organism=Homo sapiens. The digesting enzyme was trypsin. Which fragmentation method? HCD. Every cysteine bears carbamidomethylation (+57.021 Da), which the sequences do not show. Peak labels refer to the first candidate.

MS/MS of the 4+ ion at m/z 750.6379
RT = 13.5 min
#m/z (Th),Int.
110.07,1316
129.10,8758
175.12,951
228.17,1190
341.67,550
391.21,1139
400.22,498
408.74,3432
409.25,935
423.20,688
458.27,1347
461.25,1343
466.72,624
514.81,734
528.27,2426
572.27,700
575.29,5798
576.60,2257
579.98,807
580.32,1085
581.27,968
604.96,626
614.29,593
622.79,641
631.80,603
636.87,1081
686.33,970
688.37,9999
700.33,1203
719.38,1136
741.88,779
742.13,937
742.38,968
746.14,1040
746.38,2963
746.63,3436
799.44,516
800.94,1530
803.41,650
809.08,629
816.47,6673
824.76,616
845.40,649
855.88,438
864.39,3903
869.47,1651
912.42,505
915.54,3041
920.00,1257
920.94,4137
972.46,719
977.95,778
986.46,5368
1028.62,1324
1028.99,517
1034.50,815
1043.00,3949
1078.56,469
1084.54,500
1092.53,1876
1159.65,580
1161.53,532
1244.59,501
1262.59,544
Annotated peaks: imm. H at 110.07, y1 at 175.12, int(VK) at 228.17, b6(2+) at 341.67, b3 at 391.21, y7-NH3(2+) at 400.22, y7(2+) at 408.74, b7(2+) at 423.20, y8(2+) at 458.27, y4 at 461.25, b8(2+) at 466.72, y9(2+) at 514.81, b4 at 528.27, b10-H2O(2+) at 572.27, y5 at 575.29, b15(3+) at 576.60, y15(3+) at 579.98, b10(2+) at 581.27, b16(3+) at 614.29, b11-H2O(2+) at 622.79, b11(2+) at 631.80, y11(2+) at 636.87, y6 at 688.37, b12(2+) at 700.33, precursor-H2O(4+) at 746.14, precursor-NH3(4+) at 746.38, precursor-NH3(4+) isotope at 746.63, y7-NH3 at 799.44, y14(2+) at 800.94, b21(3+) at 809.08, y7 at 816.47, y22(3+) at 824.76, b7 at 845.40, b15-NH3(2+) at 855.88, b15(2+) at 864.39, y15(2+) at 869.47, b16-NH3(2+) at 912.42, y8 at 915.54, y16(2+) at 920.00, b16(2+) at 920.94, b17-NH3(2+) at 977.95, b17(2+) at 986.46, y9 at 1028.62, b18(2+) at 1043.00, b19(2+) at 1092.53, y10 at 1159.65, b10 at 1161.53, b11 at 1262.59
First choice: SFRHPGYSTQTHVNDLMLVKLNSQAR
Est. probability: 99%
Other contenders: -
Formula: C130H207N41O39S
Calculated monoisotopic mass: 2998.5196 Da
Order not shown by the fragments: S1-R3, P5-G6, T9-Q10, V13-D15, S23-A25